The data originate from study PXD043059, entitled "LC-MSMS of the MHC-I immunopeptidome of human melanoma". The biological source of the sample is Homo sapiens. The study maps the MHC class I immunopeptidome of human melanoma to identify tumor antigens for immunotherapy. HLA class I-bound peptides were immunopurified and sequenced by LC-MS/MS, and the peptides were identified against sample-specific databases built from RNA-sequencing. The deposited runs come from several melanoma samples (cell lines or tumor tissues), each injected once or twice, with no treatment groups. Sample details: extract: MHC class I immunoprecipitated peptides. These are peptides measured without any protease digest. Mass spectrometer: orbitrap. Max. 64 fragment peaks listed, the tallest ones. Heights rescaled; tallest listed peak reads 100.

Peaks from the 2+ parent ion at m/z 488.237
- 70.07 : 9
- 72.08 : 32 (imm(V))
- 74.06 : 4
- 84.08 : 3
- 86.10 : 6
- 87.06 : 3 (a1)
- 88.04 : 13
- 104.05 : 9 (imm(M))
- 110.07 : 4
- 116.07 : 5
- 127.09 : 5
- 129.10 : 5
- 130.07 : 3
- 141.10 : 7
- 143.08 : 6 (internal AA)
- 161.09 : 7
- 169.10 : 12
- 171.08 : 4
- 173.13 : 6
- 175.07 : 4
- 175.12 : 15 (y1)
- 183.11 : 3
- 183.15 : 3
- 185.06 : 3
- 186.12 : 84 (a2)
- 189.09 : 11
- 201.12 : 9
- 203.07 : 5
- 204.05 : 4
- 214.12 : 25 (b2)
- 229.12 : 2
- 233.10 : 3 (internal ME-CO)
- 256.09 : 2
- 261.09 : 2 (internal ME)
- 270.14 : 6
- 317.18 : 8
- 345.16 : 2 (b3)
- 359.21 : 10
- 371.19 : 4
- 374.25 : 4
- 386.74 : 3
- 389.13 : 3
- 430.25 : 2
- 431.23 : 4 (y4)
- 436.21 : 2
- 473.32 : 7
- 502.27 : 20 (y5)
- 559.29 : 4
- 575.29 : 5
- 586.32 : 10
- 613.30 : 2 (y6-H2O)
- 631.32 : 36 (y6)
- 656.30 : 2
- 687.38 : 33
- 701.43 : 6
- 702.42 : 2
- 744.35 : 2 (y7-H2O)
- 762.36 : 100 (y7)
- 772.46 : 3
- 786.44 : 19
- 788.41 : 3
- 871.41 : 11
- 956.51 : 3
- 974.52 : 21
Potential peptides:
1) NVMEANAAR, probability 0.98
Theoretical neutral mass: 974.4604 Da
Bond coverage: 5 of 8
From protein: Importin-9 (IPO9, Q96P70)
Species: Homo sapiens
Stretches of unproven order: N1-V2, N6-A8